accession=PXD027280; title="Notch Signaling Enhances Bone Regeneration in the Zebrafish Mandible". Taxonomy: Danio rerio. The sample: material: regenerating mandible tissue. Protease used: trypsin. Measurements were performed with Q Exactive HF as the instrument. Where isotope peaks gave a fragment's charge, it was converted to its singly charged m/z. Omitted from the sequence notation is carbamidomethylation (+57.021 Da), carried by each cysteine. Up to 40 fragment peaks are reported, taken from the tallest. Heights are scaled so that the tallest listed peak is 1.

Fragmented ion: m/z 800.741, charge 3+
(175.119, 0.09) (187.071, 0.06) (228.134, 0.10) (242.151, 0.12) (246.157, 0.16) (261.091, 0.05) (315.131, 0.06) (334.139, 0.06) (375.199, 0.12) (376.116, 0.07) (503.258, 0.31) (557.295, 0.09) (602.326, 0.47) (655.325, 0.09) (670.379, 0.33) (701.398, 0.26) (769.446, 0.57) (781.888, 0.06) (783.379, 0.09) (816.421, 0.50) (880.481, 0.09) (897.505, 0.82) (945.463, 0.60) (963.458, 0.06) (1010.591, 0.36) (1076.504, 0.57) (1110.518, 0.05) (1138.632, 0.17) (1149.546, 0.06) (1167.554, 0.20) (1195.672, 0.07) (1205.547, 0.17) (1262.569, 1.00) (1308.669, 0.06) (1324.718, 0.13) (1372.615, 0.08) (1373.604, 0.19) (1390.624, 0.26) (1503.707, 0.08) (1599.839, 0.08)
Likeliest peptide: KLEADLVQIQGEMEDVVQEAR (prob. 99%)
Formula: C101H170N28O37S | Share of listed intensity explained: 89% | Source protein: Myosin heavy chain, fast skeletal muscle (myhb, F1QVX3) | Location: 1731-1751 | Residues the ladder does not order: K1-D5
What each peak is: 175.119 (y(1)); 187.071 (int AD); 228.134 (int VQ); 242.151 (int QI); 246.157 (y(2)); 261.091 (int EM); 315.131 (int QGE); 375.199 (y(3)); 376.116 (int MED); 503.258 (y(4)); 557.295 (b(5)); 602.326 (y(5)); 670.379 (b(6)); 701.398 (y(6)); 769.446 (b(7)); 816.421 (y(7)); 880.481 (b(8)-NH3); 897.505 (b(8)); 945.463 (y(8)); 1010.591 (b(9)); 1076.504 (y(9)); 1195.672 (b(11)); 1205.547 (y(10)); 1262.569 (y(11)); 1324.718 (b(12)); 1372.615 (y(12)-H2O); 1373.604 (y(12)-NH3); 1390.624 (y(12)); 1503.707 (y(13))